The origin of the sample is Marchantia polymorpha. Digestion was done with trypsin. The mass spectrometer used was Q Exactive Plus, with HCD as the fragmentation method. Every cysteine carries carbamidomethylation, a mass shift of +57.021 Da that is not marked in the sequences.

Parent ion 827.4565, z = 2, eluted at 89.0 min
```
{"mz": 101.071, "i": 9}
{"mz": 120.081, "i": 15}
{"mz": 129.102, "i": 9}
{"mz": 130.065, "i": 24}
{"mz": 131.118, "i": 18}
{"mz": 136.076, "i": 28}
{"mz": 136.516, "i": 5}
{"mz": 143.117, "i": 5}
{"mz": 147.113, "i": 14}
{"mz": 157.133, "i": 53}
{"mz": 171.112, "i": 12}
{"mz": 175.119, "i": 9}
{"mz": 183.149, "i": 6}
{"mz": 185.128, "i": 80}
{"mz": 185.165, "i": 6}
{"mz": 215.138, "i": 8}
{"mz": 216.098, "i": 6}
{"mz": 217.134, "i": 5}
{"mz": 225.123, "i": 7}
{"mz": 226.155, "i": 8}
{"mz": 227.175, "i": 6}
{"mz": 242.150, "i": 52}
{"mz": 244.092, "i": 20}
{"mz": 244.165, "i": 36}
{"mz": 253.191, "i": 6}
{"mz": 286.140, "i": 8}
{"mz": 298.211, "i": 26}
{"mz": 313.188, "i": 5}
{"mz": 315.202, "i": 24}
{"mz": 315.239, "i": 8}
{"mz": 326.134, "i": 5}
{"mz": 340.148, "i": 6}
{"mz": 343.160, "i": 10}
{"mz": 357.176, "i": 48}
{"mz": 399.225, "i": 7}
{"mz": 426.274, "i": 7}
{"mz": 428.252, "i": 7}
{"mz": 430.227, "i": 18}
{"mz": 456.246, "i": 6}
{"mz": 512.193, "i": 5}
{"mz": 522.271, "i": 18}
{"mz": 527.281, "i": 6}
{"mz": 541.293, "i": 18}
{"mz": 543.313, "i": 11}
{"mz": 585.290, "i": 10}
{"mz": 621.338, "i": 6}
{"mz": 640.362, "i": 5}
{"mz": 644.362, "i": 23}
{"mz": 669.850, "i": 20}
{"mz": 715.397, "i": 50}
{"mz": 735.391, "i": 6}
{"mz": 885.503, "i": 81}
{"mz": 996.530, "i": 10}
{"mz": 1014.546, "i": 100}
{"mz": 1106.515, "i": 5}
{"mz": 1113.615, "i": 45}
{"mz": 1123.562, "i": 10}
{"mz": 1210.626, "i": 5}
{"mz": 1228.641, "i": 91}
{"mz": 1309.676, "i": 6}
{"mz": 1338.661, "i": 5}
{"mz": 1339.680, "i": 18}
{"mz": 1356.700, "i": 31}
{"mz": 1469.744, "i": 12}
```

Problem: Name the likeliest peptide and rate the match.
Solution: {"AILQDVEGLATLDAPK": "99%"}

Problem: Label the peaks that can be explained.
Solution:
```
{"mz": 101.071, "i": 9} Q immonium
{"mz": 120.081, "i": 15} ?
{"mz": 129.102, "i": 9} y1-H2O
{"mz": 130.065, "i": 24} ?
{"mz": 131.118, "i": 18} ?
{"mz": 136.076, "i": 28} ?
{"mz": 136.516, "i": 5} ?
{"mz": 143.117, "i": 5} internal GL-CO
{"mz": 147.113, "i": 14} y1
{"mz": 157.133, "i": 53} a2
{"mz": 171.112, "i": 12} internal GL
{"mz": 175.119, "i": 9} ?
{"mz": 183.149, "i": 6} ?
{"mz": 185.128, "i": 80} b2
{"mz": 185.165, "i": 6} ?
{"mz": 215.138, "i": 8} internal TL
{"mz": 216.098, "i": 6} internal QD-CO
{"mz": 217.134, "i": 5} ?
{"mz": 225.123, "i": 7} ?
{"mz": 226.155, "i": 8} y2-H2O
{"mz": 227.175, "i": 6} internal IL
{"mz": 242.150, "i": 52} internal LQ
{"mz": 244.092, "i": 20} internal QD
{"mz": 244.165, "i": 36} y2
{"mz": 253.191, "i": 6} ?
{"mz": 286.140, "i": 8} internal VEG
{"mz": 298.211, "i": 26} b3
{"mz": 313.188, "i": 5} ?
{"mz": 315.202, "i": 24} y3
{"mz": 315.239, "i": 8} ?
{"mz": 326.134, "i": 5} ?
{"mz": 340.148, "i": 6} ?
{"mz": 343.160, "i": 10} internal QDV
{"mz": 357.176, "i": 48} internal LQD
{"mz": 399.225, "i": 7} internal VEGL
{"mz": 426.274, "i": 7} b4
{"mz": 428.252, "i": 7} ?
{"mz": 430.227, "i": 18} y4
{"mz": 456.246, "i": 6} internal LQDV
{"mz": 512.193, "i": 5} ?
{"mz": 522.271, "i": 18} ?
{"mz": 527.281, "i": 6} ?
{"mz": 541.293, "i": 18} b5
{"mz": 543.313, "i": 11} y5
{"mz": 585.290, "i": 10} ?
{"mz": 621.338, "i": 6} ?
{"mz": 640.362, "i": 5} b6
{"mz": 644.362, "i": 23} y6
{"mz": 669.850, "i": 20} y13-H2O²⁺
{"mz": 715.397, "i": 50} y7
{"mz": 735.391, "i": 6} y14²⁺
{"mz": 885.503, "i": 81} y9
{"mz": 996.530, "i": 10} y10-H2O
{"mz": 1014.546, "i": 100} y10
{"mz": 1106.515, "i": 5} ?
{"mz": 1113.615, "i": 45} y11
{"mz": 1123.562, "i": 10} ?
{"mz": 1210.626, "i": 5} y12-H2O
{"mz": 1228.641, "i": 91} y12
{"mz": 1309.676, "i": 6} ?
{"mz": 1338.661, "i": 5} ?
{"mz": 1339.680, "i": 18} y13-NH3
{"mz": 1356.700, "i": 31} y13
{"mz": 1469.744, "i": 12} ?
```

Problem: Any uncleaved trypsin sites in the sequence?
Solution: No.